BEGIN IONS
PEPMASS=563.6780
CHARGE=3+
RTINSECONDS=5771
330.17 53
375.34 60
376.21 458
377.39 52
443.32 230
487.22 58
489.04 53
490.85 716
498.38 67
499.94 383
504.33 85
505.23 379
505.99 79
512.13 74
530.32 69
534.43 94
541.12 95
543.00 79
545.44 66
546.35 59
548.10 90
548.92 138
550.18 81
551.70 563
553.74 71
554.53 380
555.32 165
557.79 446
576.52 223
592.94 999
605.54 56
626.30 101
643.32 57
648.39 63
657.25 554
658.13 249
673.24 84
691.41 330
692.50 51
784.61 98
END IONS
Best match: [TMT6plex]-LIVASATLDAEK[TMT6plex], firm, 99%
Molecular formula: C70[13C]8H135N15[15N]2O23; Precursor mass error: -0.2 ppm; Matched intensity: 60%; Protein: Probable ATP-dependent RNA helicase DHX35 (Dhx35, A2ACQ1); Organism: Mus musculus; Observed mass: 1688.012 Da; Order taken from the database: L1-A4, S5-A6
Explained peaks: 376.21 [y1+], 377.39 [y1+ isotope], 443.32 [b7++], 487.22 [y2-H2O+], 490.85 [b8-H2O++], 499.94 [b8++], 505.23 [y2+], 576.52 [y3+], 592.94 [b10++], 626.30 [b4+], 648.39 [b11-H2O++], 657.25 [b11++], 673.24 [y4-H2O+], 691.41 [y4+], 692.50 [y4+ isotope], 784.61 [b6+]

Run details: The study covers Homo sapiens and Mus musculus. Sample details: material: hippocampus; tmt channels: Ubqln2 knockout and wild type littermates mixed; method: TMT10-plex SPS-MS3, Orbitrap Fusion; fraction: 2. Enzymatic digestion was performed using trypsin. The data were collected using CID fragmentation. Low-resolution MS/MS; allow 0.5 m/z on fragment masses.